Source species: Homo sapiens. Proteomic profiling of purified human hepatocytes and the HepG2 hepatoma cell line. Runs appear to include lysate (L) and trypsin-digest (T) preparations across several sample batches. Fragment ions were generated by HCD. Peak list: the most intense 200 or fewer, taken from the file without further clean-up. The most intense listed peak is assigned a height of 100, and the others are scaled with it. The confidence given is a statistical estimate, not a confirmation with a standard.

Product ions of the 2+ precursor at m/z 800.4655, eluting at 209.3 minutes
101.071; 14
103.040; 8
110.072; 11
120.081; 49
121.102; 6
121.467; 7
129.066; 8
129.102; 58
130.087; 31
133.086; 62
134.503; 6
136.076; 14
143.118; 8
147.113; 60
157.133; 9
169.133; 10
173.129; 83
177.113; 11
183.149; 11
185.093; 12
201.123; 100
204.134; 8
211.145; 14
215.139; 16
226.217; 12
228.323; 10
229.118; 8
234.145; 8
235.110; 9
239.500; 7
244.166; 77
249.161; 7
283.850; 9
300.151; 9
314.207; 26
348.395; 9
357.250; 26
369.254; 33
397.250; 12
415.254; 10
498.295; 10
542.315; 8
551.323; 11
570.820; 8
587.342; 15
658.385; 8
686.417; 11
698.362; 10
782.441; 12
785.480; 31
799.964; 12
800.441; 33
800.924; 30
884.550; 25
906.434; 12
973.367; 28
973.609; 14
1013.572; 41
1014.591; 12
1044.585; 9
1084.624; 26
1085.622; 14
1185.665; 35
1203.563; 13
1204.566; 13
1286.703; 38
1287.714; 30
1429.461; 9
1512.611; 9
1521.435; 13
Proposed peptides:
#1 SLLTTAEVVVTEIPK: 0.99
Modifications: none; Calculated mass: 1598.9131 Da; Mass error: +2.1 ppm; Explained intensity: 57%; Backbone bonds with an ion: 12 of 14; Protein's organism: Homo sapiens
Assigned peaks:
129.102,y1-H2O
130.087,y1-NH3
147.113,y1
173.129,a2
183.149,IP-CO internal
201.123,b2
211.145,IP internal
215.139,LT internal
229.118,EV internal
244.166,y2
314.207,b3
357.250,y3
397.250,b4-H2O
415.254,b4
498.295,b5-H2O
587.342,b6
686.417,y6
698.362,b7-H2O
785.480,y7
884.550,y8
1013.572,b10
1084.624,y10
1085.622,y10 isotope
1185.665,y11
1286.703,y12
1287.714,y12 isotope